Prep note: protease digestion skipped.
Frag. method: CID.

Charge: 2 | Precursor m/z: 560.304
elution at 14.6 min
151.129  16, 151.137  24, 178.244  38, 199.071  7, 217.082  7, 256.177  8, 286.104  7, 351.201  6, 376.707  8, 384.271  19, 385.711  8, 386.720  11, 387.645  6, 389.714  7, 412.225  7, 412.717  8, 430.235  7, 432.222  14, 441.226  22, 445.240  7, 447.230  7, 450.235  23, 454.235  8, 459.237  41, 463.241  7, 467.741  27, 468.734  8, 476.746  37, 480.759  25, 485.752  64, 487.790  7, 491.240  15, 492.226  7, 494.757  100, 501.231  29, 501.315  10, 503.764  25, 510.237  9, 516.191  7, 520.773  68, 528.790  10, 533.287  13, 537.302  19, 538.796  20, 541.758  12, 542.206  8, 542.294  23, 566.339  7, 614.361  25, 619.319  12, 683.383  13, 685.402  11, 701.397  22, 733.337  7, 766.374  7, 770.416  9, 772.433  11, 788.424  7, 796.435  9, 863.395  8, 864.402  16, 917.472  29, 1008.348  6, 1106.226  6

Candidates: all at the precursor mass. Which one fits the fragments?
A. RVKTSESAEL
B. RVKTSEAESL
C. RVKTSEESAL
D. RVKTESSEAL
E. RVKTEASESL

The answer is D.

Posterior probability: 0.99
Peak annotations:
256.177  b2+
351.201  b6++
384.271  b3+
385.711  b7-H2O++
450.235  b8-H2O++
459.237  b8++
485.752  b9-H2O++
494.757  b9++
614.361  b5+
683.383  b6-H2O+
701.397  b6+
770.416  b7-H2O+
788.424  b7+
917.472  b8+